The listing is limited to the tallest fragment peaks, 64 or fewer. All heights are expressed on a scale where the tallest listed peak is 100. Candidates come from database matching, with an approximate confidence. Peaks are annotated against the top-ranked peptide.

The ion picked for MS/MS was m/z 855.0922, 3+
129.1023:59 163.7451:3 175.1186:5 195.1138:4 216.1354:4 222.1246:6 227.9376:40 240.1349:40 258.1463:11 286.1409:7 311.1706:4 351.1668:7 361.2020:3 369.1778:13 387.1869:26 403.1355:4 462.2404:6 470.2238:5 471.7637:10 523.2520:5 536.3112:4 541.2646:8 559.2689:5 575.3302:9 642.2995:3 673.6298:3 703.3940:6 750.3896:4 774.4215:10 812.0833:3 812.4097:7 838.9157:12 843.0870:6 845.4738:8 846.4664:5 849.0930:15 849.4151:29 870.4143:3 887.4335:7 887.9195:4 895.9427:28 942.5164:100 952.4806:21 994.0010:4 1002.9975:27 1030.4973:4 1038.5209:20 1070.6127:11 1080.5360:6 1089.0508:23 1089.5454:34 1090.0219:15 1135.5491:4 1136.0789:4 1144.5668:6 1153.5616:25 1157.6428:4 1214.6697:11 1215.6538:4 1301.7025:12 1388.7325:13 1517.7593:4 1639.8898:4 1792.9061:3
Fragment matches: [(175.1186, "y1"), (361.2020, "y2"), (462.2404, "y3"), (575.3302, "y4"), (703.3940, "y5"), (774.4215, "y6"), (845.4738, "y7"), (942.5164, "y8"), (471.7637, "y8^2"), (1070.6127, "y9"), (1157.6428, "y10"), (1214.6697, "y11"), (1301.7025, "y12"), (1388.7325, "y13"), (838.9157, "y15^2"), (895.9427, "y16^2"), (952.4806, "y17^2"), (1002.9975, "y18^2"), (1038.5209, "y19^2"), (1089.0508, "y20^2"), (1153.5616, "y21^2"), (812.0833, "y22^3"), (258.1463, "b2"), (387.1869, "b3"), (559.2689, "b5"), (887.4335, "b8"), (750.3896, "y14-NH3^2"), (994.0010, "y18-H2O^2"), (1080.5360, "y20-NH3^2"), (1144.5668, "y21-H2O^2"), (240.1349, "b2-H2O"), (369.1778, "b3-H2O"), (470.2238, "b4-H2O"), (541.2646, "b5-H2O"), (642.2995, "b6-H2O"), (870.4143, "b8-NH3"), (849.0930, "parent-H2O^3"), (849.4151, "parent-NH3^3"), (216.1354, "int SK"), (1089.5454, "y20^2 isotope")]
Proposed peptide: EKETATLNC[+57.0215]QSSGSKPAAQLTWR
Probability: 99%
Modified residues: carbamidomethylation on C9 | Theoretical neutral mass: 2562.2496 Da | Error: +2.0 ppm | Share of listed intensity explained: 74% | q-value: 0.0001 | Precursor neutral mass: 2562.255 Da | Residues the ladder does not order: C9-Q10

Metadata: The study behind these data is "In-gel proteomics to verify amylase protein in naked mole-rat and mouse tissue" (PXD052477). Organisms in this study: Mus musculus and Heterocephalus glaber. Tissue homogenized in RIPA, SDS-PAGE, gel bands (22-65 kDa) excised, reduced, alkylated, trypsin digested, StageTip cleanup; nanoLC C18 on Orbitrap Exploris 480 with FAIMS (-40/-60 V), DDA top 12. Sample details: extract: in-gel tryptic digest. Peptides were produced with trypsin as the protease. Instrument: Orbitrap Exploris 480, HCD.